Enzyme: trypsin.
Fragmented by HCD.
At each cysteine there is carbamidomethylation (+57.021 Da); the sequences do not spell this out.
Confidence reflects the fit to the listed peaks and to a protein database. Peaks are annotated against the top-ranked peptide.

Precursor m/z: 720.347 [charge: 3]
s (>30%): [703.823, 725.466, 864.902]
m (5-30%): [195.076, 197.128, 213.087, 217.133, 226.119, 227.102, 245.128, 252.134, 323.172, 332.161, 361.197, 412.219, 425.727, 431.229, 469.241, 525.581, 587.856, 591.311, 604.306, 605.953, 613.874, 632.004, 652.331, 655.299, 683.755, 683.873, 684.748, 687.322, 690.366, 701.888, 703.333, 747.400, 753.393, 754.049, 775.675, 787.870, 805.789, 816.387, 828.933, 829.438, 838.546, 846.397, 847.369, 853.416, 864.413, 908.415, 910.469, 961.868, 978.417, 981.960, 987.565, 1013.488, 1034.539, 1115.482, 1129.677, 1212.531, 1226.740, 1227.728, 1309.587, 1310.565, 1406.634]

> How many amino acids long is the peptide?
Residue count: 20.

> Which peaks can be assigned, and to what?
847.369 (y7); 978.417 (y8); 1115.482 (y9); 1212.531 (y10); 1309.587 (y11); 655.299 (y11++); 1406.634 (y12); 703.823 (y12++); 787.870 (y14++); 816.387 (y15++); 864.902 (y16++); 908.415 (y17++); 605.953 (y17+++); 981.960 (y18++); 687.322 (y19+++); 197.128 (b2); 431.229 (b4); 753.393 (b8); 591.311 (b12++); 226.119 (int(GPA)); 252.134 (int(PGP)); 323.172 (int(PGPA)); 332.161 (int(PFS))

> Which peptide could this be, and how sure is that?
VPFSPGPAPPPHMGELDQ(deam)ER
Assignment confidence: 99%
Other contenders: none close